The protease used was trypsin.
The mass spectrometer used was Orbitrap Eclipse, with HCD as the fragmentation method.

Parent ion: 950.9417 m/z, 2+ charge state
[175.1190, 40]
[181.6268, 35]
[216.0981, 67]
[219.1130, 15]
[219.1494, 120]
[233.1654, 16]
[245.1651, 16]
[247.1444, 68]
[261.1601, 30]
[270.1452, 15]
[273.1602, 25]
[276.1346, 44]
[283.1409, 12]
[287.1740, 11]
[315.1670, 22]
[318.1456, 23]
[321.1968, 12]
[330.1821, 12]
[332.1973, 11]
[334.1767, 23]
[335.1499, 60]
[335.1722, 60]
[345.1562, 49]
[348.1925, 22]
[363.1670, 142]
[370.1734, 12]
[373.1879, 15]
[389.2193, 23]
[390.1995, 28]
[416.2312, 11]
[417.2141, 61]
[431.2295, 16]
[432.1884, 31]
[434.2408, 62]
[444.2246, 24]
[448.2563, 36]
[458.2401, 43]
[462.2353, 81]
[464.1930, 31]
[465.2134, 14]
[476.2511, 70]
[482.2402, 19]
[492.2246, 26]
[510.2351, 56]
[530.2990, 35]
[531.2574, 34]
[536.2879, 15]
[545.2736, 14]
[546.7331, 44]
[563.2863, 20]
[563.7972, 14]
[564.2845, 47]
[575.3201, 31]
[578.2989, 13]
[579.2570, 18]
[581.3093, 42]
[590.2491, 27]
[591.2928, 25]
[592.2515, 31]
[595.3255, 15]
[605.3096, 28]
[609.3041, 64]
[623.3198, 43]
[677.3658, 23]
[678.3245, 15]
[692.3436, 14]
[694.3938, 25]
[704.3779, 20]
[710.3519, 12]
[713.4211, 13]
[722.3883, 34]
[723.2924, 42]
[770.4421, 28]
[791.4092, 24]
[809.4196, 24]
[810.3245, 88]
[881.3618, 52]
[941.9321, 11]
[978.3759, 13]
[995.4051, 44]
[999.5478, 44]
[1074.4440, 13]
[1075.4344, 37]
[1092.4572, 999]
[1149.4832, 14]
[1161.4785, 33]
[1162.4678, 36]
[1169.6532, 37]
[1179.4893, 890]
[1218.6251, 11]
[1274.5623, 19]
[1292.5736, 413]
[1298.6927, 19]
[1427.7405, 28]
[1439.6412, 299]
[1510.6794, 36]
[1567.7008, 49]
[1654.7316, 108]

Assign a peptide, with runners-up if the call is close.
{"FVSGAFLSPNASMQEC[Carbamidomethyl]R": "99%"}

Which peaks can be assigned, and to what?
y9 1092.4572, y10 1179.4893, y11 1292.5736, y12 1439.6412, internal SGAF 363.1670, a2 219.1494, y15 1654.7316, y6 810.3245, b5 462.2353, b2 247.1444, internal SGA 216.0981, b6 609.3041, a5 434.2408, y2 335.1499, y7 881.3618, y14 1567.7008, y8 995.4051, internal GAF 276.1346, y9 2+ 546.7331, a6 581.3093, y5 723.2924, y1 175.1190, y9-NH3 1075.4344, y13 1510.6794, y10-NH3 1162.4678, b7 722.3883, y10-H2O 1161.4785, y3 464.1930, y4 592.2515, internal FL 261.1601, y10 2+ 590.2491, b6-H2O 591.2928, a7 694.3938, b8-H2O 791.4092, b8 809.4196, b5-H2O 444.2246, b3 334.1767, internal GAFL 389.2193, internal VSGA 315.1670, internal FLS 348.1925, b7-H2O 704.3779, y11-H2O 1274.5623, internal FL-CO 233.1654, internal AF 219.1130, b4-H2O 373.1879, y8-NH3 978.3759, y9-H2O 1074.4440, internal SPNA 370.1734, internal FLS-H2O 330.1821, internal PNA 283.1409, precursor-H2O 2+ 941.9321, internal AFL 332.1973

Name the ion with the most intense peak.
The ion at m/z 1092.4572 is y9, corresponding to the last 9 residues (PNASMQECR), charge 1+.

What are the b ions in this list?
b2, b3, b5, b6, b7 and b8.

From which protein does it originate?
Neuronal acetylcholine receptor subunit alpha-10 (H671_3g8573, A0A061IG84), residues 997 to 1013 (not unique: other genes encoding it, 2).